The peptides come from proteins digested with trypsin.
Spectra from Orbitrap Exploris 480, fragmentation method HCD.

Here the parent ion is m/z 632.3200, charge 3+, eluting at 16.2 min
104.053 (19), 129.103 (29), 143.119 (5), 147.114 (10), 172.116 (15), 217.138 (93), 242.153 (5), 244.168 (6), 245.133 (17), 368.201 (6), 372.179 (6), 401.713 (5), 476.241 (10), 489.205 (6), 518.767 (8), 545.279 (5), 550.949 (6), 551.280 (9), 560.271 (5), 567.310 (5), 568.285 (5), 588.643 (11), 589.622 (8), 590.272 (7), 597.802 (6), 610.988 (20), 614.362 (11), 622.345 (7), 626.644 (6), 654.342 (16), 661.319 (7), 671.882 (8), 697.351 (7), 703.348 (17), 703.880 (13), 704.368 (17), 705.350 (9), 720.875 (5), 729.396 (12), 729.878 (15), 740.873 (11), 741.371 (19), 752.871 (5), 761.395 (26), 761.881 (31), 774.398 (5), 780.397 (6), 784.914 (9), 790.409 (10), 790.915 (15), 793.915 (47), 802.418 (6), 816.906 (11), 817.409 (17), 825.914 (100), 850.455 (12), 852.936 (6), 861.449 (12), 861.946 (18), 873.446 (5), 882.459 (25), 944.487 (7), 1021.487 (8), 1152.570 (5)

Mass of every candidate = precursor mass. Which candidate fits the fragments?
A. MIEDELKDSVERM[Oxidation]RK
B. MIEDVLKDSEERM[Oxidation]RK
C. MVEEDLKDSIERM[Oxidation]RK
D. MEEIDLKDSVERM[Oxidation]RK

Pick B, MIEDVLKDSEERM[Oxidation]RK. b and y ions matched: 9 for A, 12 for B, 5 for C and 4 for D.

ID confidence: 99%
Annotated peaks: 104.053 Imm-M, 129.103 y1-H2O+, 147.114 y1+, 217.138 a2+, 245.133 b2+, 368.201 y5++, 476.241 y7++, 489.205 b4+, 550.949 y13+++, 551.280 y13+++ iso1, 588.643 y14+++, 597.802 y9++, 610.988 prec-CH4SO+++, 622.345 y10-CH4SO++, 626.644 prec-NH3+++, 654.342 y10++, 671.882 y11-CH4SO++, 703.880 y11++, 729.396 y12-CH4SO++, 752.871 y12-NH3++, 761.395 y12++, 793.915 y13-CH4SO++, 816.906 y13-H2O++, 817.409 y13-NH3++, 825.914 y13++, 850.455 y14-CH4SO++, 873.446 y14-H2O++, 882.459 y14++, 944.487 b8+